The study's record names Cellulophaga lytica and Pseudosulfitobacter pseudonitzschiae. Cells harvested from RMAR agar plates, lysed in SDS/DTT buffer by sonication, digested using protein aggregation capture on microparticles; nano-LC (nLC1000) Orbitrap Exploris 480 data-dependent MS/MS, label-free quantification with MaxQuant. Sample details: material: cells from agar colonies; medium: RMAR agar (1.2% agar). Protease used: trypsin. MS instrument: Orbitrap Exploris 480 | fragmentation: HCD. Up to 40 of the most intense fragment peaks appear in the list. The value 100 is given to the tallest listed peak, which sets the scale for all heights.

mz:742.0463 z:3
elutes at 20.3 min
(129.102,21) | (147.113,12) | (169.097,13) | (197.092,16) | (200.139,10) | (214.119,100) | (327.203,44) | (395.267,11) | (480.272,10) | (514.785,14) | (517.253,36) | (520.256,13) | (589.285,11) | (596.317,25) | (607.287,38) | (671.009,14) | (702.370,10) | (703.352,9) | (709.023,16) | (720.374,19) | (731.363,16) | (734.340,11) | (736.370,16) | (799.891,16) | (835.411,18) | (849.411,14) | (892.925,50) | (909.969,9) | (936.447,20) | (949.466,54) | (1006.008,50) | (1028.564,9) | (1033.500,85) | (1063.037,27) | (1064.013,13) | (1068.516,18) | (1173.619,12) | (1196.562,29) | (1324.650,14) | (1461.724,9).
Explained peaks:
b2 214.12
y10 1033.50
y17^2 949.47
y18^2 1006.01
y16^2 892.93
b3 327.20
y6 607.29
y10^2 517.25
y11 1196.56
y19^2 1063.04
b10^2 596.32
y1-H2O 129.10
y9 936.45
y7 720.37
y15^2 835.41
y13^2 731.36
y19^3 709.02
b2-NH3 197.09
prec-NH3^3 736.37
y14^2 799.89
y18^3 671.01
b9^2 514.79
y12 1324.65
y8 849.41
y5 520.26
y1 147.11
b10-H2O 1173.62
b9 1028.56
b17^2 909.97
y13 1461.72
y7-NH3 703.35
Best candidate: VNLIDAHHKYPSEISGGMQK
Confidence: firm
Modified residues: none
Precursor error: +2.9 ppm
Cleavages seen: 17 of 19
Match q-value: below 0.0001
Observed mass: 2223.117 Da